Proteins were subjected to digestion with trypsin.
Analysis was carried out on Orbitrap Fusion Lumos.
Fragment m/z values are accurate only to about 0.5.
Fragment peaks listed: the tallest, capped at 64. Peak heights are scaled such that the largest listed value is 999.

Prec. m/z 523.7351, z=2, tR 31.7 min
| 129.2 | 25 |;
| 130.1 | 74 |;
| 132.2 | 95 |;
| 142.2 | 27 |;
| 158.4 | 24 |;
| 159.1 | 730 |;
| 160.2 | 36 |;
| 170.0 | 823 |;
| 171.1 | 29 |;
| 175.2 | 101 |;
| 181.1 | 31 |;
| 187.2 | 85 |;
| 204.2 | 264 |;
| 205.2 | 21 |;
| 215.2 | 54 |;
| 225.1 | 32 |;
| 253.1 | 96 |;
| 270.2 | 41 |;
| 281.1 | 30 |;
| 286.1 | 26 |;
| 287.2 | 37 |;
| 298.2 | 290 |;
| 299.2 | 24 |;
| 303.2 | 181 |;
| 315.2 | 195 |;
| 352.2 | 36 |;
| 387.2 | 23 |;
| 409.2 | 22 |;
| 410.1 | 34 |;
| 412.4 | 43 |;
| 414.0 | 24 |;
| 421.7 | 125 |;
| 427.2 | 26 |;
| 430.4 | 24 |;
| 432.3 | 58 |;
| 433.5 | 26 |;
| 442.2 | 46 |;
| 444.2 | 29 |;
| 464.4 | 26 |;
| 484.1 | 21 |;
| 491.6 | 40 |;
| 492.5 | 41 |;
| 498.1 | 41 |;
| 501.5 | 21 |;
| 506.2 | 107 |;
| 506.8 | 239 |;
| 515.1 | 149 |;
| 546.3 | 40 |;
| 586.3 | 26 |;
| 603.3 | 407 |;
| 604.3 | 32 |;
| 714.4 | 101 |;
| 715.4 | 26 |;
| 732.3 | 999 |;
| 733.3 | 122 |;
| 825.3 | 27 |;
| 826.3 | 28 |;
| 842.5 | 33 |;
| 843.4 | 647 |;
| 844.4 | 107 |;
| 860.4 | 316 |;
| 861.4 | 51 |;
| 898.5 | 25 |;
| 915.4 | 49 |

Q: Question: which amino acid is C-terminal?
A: Arginine (R)

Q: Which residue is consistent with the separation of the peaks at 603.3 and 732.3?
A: That is a gap of 129.0, so it matches glutamate (E) (residue mass 129.0).

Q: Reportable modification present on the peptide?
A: No modifications to list.

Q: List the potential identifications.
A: WQEGNEQR (high, 99%)

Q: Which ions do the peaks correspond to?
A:
ion	m/z
y1	175.2
y2	303.2
y3	432.3
y4	546.3
y5	603.3
y6	732.3
y7	860.4
b2	315.2
b3	444.2
y2-17	286.1
y5-17	586.3
y6-18	714.4
y7-17	843.4
y7-18^2	421.7
b2-17	298.2
b3-17	427.2
b4-17	484.1
a2	287.2
parent-18^2	515.1
y5 iso1	604.3
y6 iso1	733.3
y7-17 iso1	844.4
y7 iso1	861.4